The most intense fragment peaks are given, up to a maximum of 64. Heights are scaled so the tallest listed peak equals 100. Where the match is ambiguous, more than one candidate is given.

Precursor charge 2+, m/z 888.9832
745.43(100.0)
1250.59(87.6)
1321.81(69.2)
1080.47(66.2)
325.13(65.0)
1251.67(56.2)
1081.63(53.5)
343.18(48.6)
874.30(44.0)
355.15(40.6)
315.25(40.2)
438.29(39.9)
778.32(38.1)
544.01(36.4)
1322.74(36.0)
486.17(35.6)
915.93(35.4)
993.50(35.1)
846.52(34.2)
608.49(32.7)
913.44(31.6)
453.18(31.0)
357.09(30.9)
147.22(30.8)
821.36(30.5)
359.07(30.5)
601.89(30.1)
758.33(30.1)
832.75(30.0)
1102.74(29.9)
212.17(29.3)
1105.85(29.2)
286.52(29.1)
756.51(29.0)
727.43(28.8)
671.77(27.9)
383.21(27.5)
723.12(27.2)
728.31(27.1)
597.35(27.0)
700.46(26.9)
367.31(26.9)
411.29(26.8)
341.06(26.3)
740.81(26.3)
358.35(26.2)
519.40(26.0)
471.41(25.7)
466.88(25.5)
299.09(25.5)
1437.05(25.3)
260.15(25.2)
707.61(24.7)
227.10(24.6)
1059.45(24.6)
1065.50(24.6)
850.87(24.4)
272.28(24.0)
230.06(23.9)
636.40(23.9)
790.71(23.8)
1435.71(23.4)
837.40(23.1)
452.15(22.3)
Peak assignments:
mz,ion
147.22,y1 +K
260.15,y2 +L
519.40,y4 +MQ
745.43,y6 +PE
846.52,y7 +T
993.50,y8 +F
1080.47,y9 +S
597.35,y10++ +L
1250.59,y11 +G
1321.81,y12 +A
230.06,b3 +AAS
343.18,b4 +I
727.43,y6-H2O
212.17,b3-H2O
325.13,b4-H2O
438.29,b5-H2O
913.44,b10-H2O
315.25,a4
756.51,a9
1081.63,y9 isotope
1251.67,y11 isotope
1322.74,y12 isotope
Assignment: AASILAGLSFTPEMQLK, firm
Mods: none | Formula: C80H133N19O24S | Calculated mass: 1775.9492 Da | Precursor mass error: +1.5 ppm | Share of listed intensity explained: 45% | Order not shown by the fragments: A1-S3, P12-E13, M14-Q15

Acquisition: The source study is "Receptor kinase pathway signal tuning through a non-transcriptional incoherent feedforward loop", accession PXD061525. Sampled organism(s): Arabidopsis thaliana. The sample: treatment: CLE45 peptide; material: seedlings; dose: 20 nM; time: 2 h treatment; extract: anti-GFP immunoprecipitate, MAKR5 gel band 60-100 kDa. Protease: trypsin. Measurements were performed with Orbitrap Fusion as the instrument. Fragment masses are of low resolution, good to about 0.5 m/z.